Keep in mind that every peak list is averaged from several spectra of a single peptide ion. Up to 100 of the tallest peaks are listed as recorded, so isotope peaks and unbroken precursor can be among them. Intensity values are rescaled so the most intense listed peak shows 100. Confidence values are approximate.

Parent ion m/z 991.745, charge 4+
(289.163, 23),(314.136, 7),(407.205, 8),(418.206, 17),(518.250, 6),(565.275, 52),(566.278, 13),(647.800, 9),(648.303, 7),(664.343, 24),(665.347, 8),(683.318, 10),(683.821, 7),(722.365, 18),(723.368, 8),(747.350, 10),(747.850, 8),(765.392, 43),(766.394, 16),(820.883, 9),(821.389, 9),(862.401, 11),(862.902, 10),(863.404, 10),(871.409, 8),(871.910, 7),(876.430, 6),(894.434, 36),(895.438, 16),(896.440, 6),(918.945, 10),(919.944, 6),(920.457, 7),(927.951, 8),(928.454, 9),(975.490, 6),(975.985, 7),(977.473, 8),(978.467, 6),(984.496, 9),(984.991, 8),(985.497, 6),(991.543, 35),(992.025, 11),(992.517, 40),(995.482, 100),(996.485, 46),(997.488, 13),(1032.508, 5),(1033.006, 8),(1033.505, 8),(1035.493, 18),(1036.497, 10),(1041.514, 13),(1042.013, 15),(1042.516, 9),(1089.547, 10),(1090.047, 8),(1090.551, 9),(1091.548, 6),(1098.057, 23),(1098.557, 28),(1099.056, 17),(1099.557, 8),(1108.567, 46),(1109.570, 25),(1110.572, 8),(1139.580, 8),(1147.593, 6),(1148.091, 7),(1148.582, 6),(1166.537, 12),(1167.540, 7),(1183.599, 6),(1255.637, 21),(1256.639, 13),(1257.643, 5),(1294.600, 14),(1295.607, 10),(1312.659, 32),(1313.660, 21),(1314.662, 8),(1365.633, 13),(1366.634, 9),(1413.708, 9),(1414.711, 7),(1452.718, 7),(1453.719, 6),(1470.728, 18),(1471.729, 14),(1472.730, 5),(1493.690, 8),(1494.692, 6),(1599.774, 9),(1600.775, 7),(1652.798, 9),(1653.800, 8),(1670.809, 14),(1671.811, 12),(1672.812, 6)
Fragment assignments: y2 (289.163); y3 (418.206); y4 (565.275); y5 (664.343); y6 (765.392); y7 (894.434); y8 (995.482); y9 (1108.567); y10 (1255.637); y11 (1312.659); y12 (1413.708); y13 (1470.728); y14 (1599.774); y15 (1670.809); b4 (407.205); b7 (722.365); b10 (1035.493); b10++ (518.250); b11 (1166.537); b12 (1294.600); b12++ (647.800); b13 (1365.633); b13++ (683.318); b14 (1493.690); b14++ (747.350); b15++ (820.883); b16++ (871.409); b17++ (927.951); b18++ (984.496); b19++ (1041.514); b20++ (1098.057); b21++ (1147.593); y7-H2O (876.430); y8-H2O (977.473); y13-H2O (1452.718); y15-H2O (1652.798); b16-H2O++ (862.401); b17-H2O++ (918.945); b18-H2O++ (975.490); b19-H2O++ (1032.508); b19-NH3++ (1033.006); b20-NH3++ (1089.547); internal PTD (314.136); y4 M+1 (566.278); b12++ M+1 (648.303); y5 M+1 (665.347); b13++ M+1 (683.821); b7 M+1 (723.368); b14++ M+1 (747.850); y6 M+1 (766.394); b15++ M+1 (821.389); b16-H2O++ M+1 (862.902); b16-H2O++ M+2 (863.404); b16++ M+1 (871.910); y7 M+1 (895.438); y7 M+2 (896.440); b17++ M+1 (928.454); b18-H2O++ M+1 (975.985); y8-H2O M+1 (978.467); b18++ M+1 (984.991); b18++ M+2 (985.497); y8 M+1 (996.485); y8 M+2 (997.488); b19-NH3++ M+1 (1033.505); b10 M+1 (1036.497); b19++ M+1 (1042.013); b19++ M+2 (1042.516); b20-NH3++ M+1 (1090.047); b20-NH3++ M+2 (1090.551); b20++ M+1 (1098.557); b20++ M+2 (1099.056); b20++ M+3 (1099.557); y9 M+1 (1109.570); y9 M+2 (1110.572); b21++ M+1 (1148.091); b21++ M+2 (1148.582); b11 M+1 (1167.540); y10 M+1 (1256.639); y10 M+2 (1257.643); b12 M+1 (1295.607); y11 M+1 (1313.660); y11 M+2 (1314.662); b13 M+1 (1366.634); y12 M+1 (1414.711); y13-H2O M+1 (1453.719); y13 M+1 (1471.729); y13 M+2 (1472.730); b14 M+1 (1494.692); y14 M+1 (1600.775); y15-H2O M+1 (1653.800); y15 M+1 (1671.811); y15 M+2 (1672.812)
Suggested sequence: TAPHPAFPTDMQAQFTLLNLVAEGTGFITETVFENR (secure)
Mods: none
Species: Escherichia coli
Stretches of unproven order: T1-H4, P5-F7, P8-D10, N35-R36

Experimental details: Sampled organism(s): Escherichia coli. Fragmentation was carried out by HCD.